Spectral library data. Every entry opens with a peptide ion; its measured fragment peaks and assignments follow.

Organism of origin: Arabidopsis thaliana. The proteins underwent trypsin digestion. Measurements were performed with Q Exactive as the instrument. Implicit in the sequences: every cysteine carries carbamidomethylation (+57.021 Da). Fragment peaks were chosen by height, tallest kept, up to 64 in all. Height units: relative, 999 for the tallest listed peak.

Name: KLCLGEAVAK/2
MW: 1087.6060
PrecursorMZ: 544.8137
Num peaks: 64
120.082 34
129.103 999 y1-18
130.087 227 y1-17
133.044 25 C(cam) immonium
147.114 314 y1
157.062 32
173.130 35
175.120 62
185.057 25
197.166 111
200.140 77 y2-18
201.124 36 y2-17
202.084 33
213.088 28
218.151 333 y2
224.177 57 b2-18
225.161 44 b2-17
242.188 68 b2
244.112 26
246.130 67 internal-LC-28
258.111 60 internal-GEA
261.158 62
274.124 102 internal-LC
293.198 40
300.158 25 internal-LGE
317.220 64 y3
331.145 31 internal-CLG
357.179 37 internal-GEAV
371.195 51 internal-LGEA
385.194 24 b3-17
388.258 114 y4
402.216 30 b3
436.683 30
440.215 29
443.259 36
445.686 27
460.188 54 internal-CLGE
470.266 27
487.313 43
517.337 25
531.225 95
536.302 62 precursor-17(2+)
539.285 24
574.324 178 y6
602.303 39
630.298 72
644.311 36
673.422 27
683.350 25
687.407 155 y7
701.368 112 b6
744.412 43 a7
753.305 34
755.382 40 b7-17
772.408 243 b7
788.455 42
830.415 41 y8-17
843.482 50 a8
844.473 25
847.439 419 y8
871.477 142 b8
885.507 33
942.512 65 b9
960.527 250 y9
Estimated confidence: 0.99

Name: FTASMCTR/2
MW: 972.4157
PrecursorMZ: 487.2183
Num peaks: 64
120.082 985 F immonium
120.322 119
120.770 59
120.780 160
121.017 67
121.027 68
129.103 285
130.087 78
136.076 317
147.114 293
159.092 54
159.114 421
174.881 68
175.120 305 y1
175.682 67
176.108 593
177.348 67
187.109 126
199.182 170
215.140 208
218.151 69
221.129 359 a2
227.176 440
231.114 228 b2-18
235.109 228
242.188 63
244.167 167
246.159 113
249.124 67 b2
257.996 70
260.199 595
260.967 60
262.427 63
270.183 54
291.168 57
316.151 68
367.171 130
373.283 133
436.200 145 y3
476.249 54
480.747 97
484.410 74
492.004 54
492.078 137
494.039 67
521.256 73
547.286 216
567.240 147 y4
636.282 120
654.268 448 y5
660.372 180
711.309 106
711.687 67
715.095 126
721.755 96
725.309 999 y6
728.892 84
733.333 219
735.742 133
739.473 65
789.415 326
808.349 52 y7-18
812.411 60
826.359 295 y7
Estimated confidence: 0.99

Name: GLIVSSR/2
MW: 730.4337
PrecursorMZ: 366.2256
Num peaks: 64
129.103 157
130.087 65
136.077 63
141.914 37
142.218 39
142.229 52
142.807 43
143.119 570 a2
143.431 42
144.017 37
144.028 47
144.338 41
147.114 178
158.093 49 y1-17
171.113 173 b2
175.120 165 y1
185.166 196 internal-IV-28
199.181 274 internal-LI-28
213.161 56 internal-IV
227.177 38 internal-LI
243.134 107
245.125 59 y2-17
246.182 271
259.093 71
262.152 70 y2
284.199 38 b3
332.157 70 y3-17
344.612 49
345.758 36
348.000 42
349.184 594 y3
350.375 40
352.659 42
353.892 34
357.217 120 precursor-18(2+)
372.180 64
373.177 54
375.225 37
430.243 44 y4-18
436.772 37
438.406 36
441.540 51
441.617 105
443.267 95
443.340 75
445.010 36
446.533 84
448.253 999 y4
449.984 62
450.044 40
451.531 38
453.317 71
455.046 62
455.106 37
474.191 37
486.259 68
504.271 211
552.038 45
554.371 37
561.338 619 y5
568.349 55
568.435 59
617.353 208
618.350 218
Estimated confidence: 0.99